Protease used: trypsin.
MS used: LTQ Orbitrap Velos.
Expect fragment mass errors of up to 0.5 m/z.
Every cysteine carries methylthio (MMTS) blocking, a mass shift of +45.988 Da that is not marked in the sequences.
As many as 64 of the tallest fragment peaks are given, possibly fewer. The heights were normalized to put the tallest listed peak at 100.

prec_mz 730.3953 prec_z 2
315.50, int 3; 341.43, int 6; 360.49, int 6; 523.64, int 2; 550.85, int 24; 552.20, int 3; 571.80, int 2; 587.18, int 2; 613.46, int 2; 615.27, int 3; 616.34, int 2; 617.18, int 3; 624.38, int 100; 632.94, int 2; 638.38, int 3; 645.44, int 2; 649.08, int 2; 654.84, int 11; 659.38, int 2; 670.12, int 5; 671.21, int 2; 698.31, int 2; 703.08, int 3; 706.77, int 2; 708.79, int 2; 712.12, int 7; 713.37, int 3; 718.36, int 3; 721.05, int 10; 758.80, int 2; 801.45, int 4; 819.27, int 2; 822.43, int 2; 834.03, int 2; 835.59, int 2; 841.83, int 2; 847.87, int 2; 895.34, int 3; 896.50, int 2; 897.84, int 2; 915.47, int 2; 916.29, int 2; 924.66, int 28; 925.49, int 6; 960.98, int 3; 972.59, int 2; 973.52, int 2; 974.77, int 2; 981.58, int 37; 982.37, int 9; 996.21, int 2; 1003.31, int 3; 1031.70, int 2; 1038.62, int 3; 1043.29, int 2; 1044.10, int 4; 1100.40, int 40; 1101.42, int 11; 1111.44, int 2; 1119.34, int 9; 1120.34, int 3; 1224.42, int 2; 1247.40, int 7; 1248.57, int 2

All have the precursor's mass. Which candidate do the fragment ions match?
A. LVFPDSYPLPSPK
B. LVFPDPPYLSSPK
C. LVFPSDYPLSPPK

The answer is C. Matched b and y ions per candidate: 10 for A, 6 for B and 13 for C.

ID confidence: 99%
Peak assignments: 638.38 is y(6), 801.45 is y(7), 1003.31 is y(9), 1100.40 is y(10), 550.85 is y(10)(2+), 624.38 is y(11)(2+), 822.43 is b(7), 1119.34 is b(10), 721.05 is precursor-18(2+), 1120.34 is b(10)+i